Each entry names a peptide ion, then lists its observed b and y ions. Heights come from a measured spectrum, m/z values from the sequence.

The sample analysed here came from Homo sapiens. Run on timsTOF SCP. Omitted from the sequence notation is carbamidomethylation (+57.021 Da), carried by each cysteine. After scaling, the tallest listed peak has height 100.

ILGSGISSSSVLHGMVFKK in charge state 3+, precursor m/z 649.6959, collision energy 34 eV
275.208	48	y2+
284.197	46	b3+
371.229	43	b4+
422.276	31	y3+
423.736	51	y7++
428.250	69	b5+
529.813	57	y9++
573.329	66	y10++
616.845	49	y11++
652.385	31	y5+
660.361	70	y12++
703.877	67	y13++
709.407	73	y6+
760.419	73	y14++
788.929	53	y15++
832.445	100	y16++
846.465	35	y7+
860.956	66	y17++
900.987	63	b18++
917.498	30	y18++
959.549	38	y8+
1058.618	56	y9+
1232.682	39	y11+
1319.714	51	y12+

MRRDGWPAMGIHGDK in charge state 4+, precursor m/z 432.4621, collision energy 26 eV
262.140	47	y2+
280.142	45	b4++
319.161	70	y3+
379.187	90	y7++
401.693	59	b6++
444.250	55	b3+
450.219	63	b7++
456.220	53	y4+
463.232	66	y9++
485.737	82	b8++
551.258	48	b9++
569.304	52	y5+
579.768	100	b10++
616.298	36	b5+
626.326	60	y6+
636.310	62	b11++
733.351	35	b13++
757.366	27	y7+
828.403	36	y8+
925.456	23	y9+

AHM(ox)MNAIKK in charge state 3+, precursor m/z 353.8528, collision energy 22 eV
209.103	61	b2+
244.093	72	b4++
275.208	82	y2+
352.710	100	y6++
356.139	18	b3+
388.292	48	y3+
459.329	58	y4+
487.179	18	b4+
573.372	58	y5+
601.222	52	b5+
851.448	50	y7+

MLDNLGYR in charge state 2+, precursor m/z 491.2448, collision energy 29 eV
360.159	70	b3+
395.204	83	y3+
508.288	69	y4+
622.331	94	y5+
737.358	100	y6+
850.442	48	y7+

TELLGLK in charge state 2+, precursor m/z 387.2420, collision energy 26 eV
231.098	64	b2+
260.197	94	y2+
317.218	33	y3+
430.302	100	y4+
543.386	74	y5+
672.429	70	y6+

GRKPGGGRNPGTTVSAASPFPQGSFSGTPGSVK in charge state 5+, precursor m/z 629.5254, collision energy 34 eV
440.747	86	b9++
487.287	75	y5+
588.335	30	y6+
624.815	45	y13++
732.389	62	y8+
747.400	16	b16++
782.919	71	b17++
826.435	100	b18++
948.495	7	b20++
966.489	59	y10+
1248.622	42	y13+

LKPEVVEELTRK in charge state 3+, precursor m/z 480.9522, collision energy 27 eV
242.186	55	b2+
303.214	39	y2+
323.698	15	y5++
388.219	97	y6++
404.262	100	y3+
487.287	69	y8++
517.346	46	y4+
519.297	37	b9++
551.809	60	y9++
567.350	46	b5+
600.335	71	y10++
646.388	68	y5+
666.419	53	b6+
775.431	46	y6+
795.461	45	b7+
874.499	25	y7+
973.568	19	y8+
1102.610	35	y9+

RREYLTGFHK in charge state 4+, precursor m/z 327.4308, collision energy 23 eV
216.124	78	y3++
221.630	41	b3++
284.172	48	y2+
303.161	100	b4++
359.703	52	b5++
438.738	58	b7++
442.252	6	b3+
488.262	34	y4+
589.309	47	y5+
605.315	27	b4+
718.399	62	b5+

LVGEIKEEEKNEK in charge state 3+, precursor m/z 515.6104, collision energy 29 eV
276.155	16	y2+
390.198	16	y3+
399.224	21	b4+
517.262	45	y8++
518.293	18	y4+
573.804	26	y9++
638.325	20	y10++
647.336	13	y5+
666.836	86	y11++
699.859	17	b12++
716.370	100	y12++
769.445	8	b7+
776.378	30	y6+
905.421	29	y7+
1033.516	9	y8+

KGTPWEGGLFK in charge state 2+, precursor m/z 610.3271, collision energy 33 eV
287.171	71	b3+
294.181	100	y2+
407.265	86	y3+
464.287	8	y4+
521.308	87	y5+
650.351	7	y6+
699.346	50	b6+
756.367	62	b7+
813.389	60	b8+
836.430	94	y7+
926.473	41	b9+
933.483	58	y8+
1034.531	57	y9+
1073.542	66	b10+
1091.552	75	y10+

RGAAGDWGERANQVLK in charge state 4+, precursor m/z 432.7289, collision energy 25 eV
260.197	23	y2+
264.630	22	b6++
285.167	43	b3+
356.204	29	b4+
359.265	22	y3+
413.226	58	b5+
414.756	35	y7++
479.277	35	y8++
507.788	80	y9++
528.253	100	b6+
600.828	54	y10++
621.292	19	b12++
658.341	26	y11++
686.852	30	y12++
714.332	14	b7+
722.371	24	y13++
828.505	19	y7+
1014.569	19	y9+

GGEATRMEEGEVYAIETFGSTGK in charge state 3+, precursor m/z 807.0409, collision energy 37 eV
305.182	48	y3+
315.130	24	b4+
392.214	42	y4+
413.701	54	y8++
416.178	29	b5+
449.235	35	y5+
470.243	48	y9++
481.206	38	b9++
509.717	59	b10++
572.279	33	b6+
574.238	17	b11++
587.293	33	y11++
596.304	19	y6+
623.772	18	b12++
697.352	26	y7+
703.319	29	b7+
705.304	33	b13++
740.822	56	b14++
797.364	31	b15++
826.394	60	y8+
832.362	37	b8+
861.886	37	b16++
939.478	25	y9+
961.404	100	b9+
1010.515	28	y10+
1014.454	24	b19++
1147.468	21	b11+
1246.537	30	b12+

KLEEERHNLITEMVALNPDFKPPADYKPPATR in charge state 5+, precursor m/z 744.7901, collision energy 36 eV
138.587	4	y2++
222.632	87	y4++
271.158	82	y5++
335.206	17	y6++
371.229	54	b3+
416.737	64	y7++
444.257	48	y4+
500.271	83	b4+
518.762	55	b8++
541.309	87	y5+
558.296	44	y10++
575.304	67	b9++
606.822	65	y11++
629.314	16	b5+
631.846	35	b10++
669.404	39	y6+
670.870	51	y12++
682.370	22	b11++
744.404	54	y13++
746.891	44	b12++
812.412	50	b13++
832.468	41	y7+
850.444	37	y15++
861.946	4	b14++
897.464	100	b15++
907.465	44	y16++
947.495	20	y8+
954.006	40	b16++
964.007	53	y17++
999.526	36	y18++
1011.028	73	b17++
1115.584	21	y10+
1190.602	57	b20++
1212.637	5	y11+

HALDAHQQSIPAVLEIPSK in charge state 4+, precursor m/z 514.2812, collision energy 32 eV
234.145	23	y2+
322.187	23	b3+
323.159	11	b6++
331.198	100	y3+
387.188	45	b7++
437.214	48	b4+
444.282	71	y4+
451.217	50	b8++
494.733	54	b9++
508.251	21	b5+
551.275	35	b10++
573.324	35	y5+
599.802	34	b11++
635.320	41	b12++
645.310	29	b6+
684.855	30	b13++
686.408	66	y6+
773.369	22	b7+
785.477	21	y7+
856.514	46	y8+
901.427	10	b8+
953.567	8	y9+
988.460	23	b9+
1101.544	16	b10+
1269.633	6	b12+